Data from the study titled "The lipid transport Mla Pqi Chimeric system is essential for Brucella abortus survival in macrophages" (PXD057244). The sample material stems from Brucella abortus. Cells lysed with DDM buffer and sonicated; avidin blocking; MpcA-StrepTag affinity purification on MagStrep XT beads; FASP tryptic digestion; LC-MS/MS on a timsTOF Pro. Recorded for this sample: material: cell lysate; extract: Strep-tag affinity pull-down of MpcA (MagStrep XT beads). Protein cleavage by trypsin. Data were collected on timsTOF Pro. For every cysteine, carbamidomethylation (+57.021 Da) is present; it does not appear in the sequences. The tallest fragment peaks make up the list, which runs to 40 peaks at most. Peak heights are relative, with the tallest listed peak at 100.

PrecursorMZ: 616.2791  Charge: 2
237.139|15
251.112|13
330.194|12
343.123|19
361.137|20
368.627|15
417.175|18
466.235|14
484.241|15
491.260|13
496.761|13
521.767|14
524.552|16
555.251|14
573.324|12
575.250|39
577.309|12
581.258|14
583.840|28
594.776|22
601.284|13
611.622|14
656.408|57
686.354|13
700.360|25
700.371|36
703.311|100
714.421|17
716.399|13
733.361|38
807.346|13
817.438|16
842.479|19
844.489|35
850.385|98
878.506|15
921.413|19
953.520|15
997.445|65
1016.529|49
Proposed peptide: AYFFQNNDGR
Certainty: 90%
Elemental formula: C55H74N16O17; Cleavages seen: 4 of 9; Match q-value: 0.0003; Organism: Brucella abortus; Residues whose order the peaks leave open: A1-Y2, N6-R10
Fragment matches: 417.175 = y7-NH3²⁺; 575.250 = y5; 703.311 = y6; 850.385 = y7; 997.445 = y8